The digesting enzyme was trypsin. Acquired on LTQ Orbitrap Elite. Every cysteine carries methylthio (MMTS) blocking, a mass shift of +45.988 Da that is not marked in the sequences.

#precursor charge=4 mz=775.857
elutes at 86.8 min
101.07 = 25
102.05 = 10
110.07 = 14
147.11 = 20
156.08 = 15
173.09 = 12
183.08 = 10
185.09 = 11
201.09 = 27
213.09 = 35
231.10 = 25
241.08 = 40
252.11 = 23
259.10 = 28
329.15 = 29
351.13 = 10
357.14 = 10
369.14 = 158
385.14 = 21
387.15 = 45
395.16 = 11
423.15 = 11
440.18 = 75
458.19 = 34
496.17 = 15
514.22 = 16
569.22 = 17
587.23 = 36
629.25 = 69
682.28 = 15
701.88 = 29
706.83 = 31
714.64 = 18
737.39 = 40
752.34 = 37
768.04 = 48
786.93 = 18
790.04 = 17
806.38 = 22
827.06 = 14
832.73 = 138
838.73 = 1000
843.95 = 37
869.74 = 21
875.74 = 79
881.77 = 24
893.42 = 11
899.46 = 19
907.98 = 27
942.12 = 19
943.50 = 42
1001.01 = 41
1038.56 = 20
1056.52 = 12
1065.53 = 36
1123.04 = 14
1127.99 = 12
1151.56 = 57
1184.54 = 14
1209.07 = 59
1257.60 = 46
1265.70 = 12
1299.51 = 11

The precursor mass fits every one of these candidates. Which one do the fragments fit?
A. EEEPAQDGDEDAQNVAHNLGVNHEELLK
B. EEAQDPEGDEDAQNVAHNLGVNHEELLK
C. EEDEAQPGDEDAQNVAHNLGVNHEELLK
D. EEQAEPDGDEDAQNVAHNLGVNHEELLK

D fits best. Ion matches (b and y): 16 for A, 15 for B, 14 for C and 20 for D.

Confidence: very strong, 99%
Fragment ions: 1038.56: y(9), 701.88: y(12)(2+), 737.39: y(13)(2+), 786.93: y(14)(2+), 843.95: y(15)(2+), 907.98: y(16)(2+), 943.50: y(17)(2+), 1001.01: y(18)(2+), 1065.53: y(19)(2+), 1123.04: y(20)(2+), 1151.56: y(21)(2+), 768.04: y(21)(3+), 1209.07: y(22)(2+), 806.38: y(22)(3+), 1257.60: y(23)(2+), 838.73: y(23)(3+), 259.10: b(2), 387.15: b(3), 458.19: b(4), 587.23: b(5), 899.46: y(16)-NH3(2+), 1056.52: y(19)-H2O(2+), 241.08: b(2)-H2O, 369.14: b(3)-H2O, 440.18: b(4)-H2O, 569.22: b(5)-H2O, 231.10: a(2), 183.08: internal-AE-H2O, 185.09: internal-PD-CO, 201.09: internal-AE, 213.09: internal-PD, 252.11: internal-HN, 329.15: internal-EQA, 101.07: Imm-Q, 110.07: Imm-H